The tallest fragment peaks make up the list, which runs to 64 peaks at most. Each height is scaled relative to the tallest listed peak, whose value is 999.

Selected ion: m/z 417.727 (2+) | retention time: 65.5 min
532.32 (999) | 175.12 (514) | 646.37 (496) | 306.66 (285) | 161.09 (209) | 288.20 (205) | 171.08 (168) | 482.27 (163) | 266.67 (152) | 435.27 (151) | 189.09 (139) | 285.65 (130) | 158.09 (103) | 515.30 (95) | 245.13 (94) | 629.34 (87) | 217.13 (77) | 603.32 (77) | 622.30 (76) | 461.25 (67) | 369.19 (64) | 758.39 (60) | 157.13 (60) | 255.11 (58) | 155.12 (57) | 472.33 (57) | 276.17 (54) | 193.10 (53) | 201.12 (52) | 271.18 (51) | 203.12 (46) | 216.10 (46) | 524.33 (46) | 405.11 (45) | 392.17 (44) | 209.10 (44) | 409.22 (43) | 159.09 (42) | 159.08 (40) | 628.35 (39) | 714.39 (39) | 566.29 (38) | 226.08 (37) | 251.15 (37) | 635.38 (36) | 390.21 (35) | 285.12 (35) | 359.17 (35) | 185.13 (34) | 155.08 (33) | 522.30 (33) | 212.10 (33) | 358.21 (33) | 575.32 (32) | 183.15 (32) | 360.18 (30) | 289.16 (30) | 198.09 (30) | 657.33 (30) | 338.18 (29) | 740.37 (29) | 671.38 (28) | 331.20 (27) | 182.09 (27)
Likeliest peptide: STNPFLR
How sure: 0.99
Theoretical neutral mass: 833.4396 Da; Matched intensity: 63%; Backbone bonds with an ion: 5 of 6; Protein match: Hydroxyacylglutathione hydrolase (gloB, Q5LNN5); Organism: Ruegeria pomeroyi; Measured neutral mass: 833.439 Da; Order taken from the database: S1-T2
Annotated peaks: 532.32 y4, 175.12 y1, 646.37 y5, 161.09 a2, 288.20 y2, 171.08 b2-H2O, 266.67 y4^2+, 435.27 y3, 189.09 b2, 158.09 y1-NH3, 515.30 y4-NH3, 245.13 internal-PF, 629.34 y5-NH3, 217.13 internal-PF-CO, 271.18 y2-NH3, 216.10 internal-TN, 409.22 p-NH3^2+, 285.12 b3-H2O, 359.17 internal-NPF, 212.10 internal-NP, 358.21 internal-PFL, 198.09 internal-TN-H2O
Likely also present: RPDLPPIATGGR (3+, m/z 417.24): 289.16 y3, 369.19 b3, 390.21 y4, 461.25 y5, 482.27 b4, 671.38 y7

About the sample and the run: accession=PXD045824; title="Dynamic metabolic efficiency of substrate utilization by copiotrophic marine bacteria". The study covers Alteromonas macleodii and Ruegeria pomeroyi DSS-3. Digested with trypsin. Mass spectrometer: Orbitrap Fusion.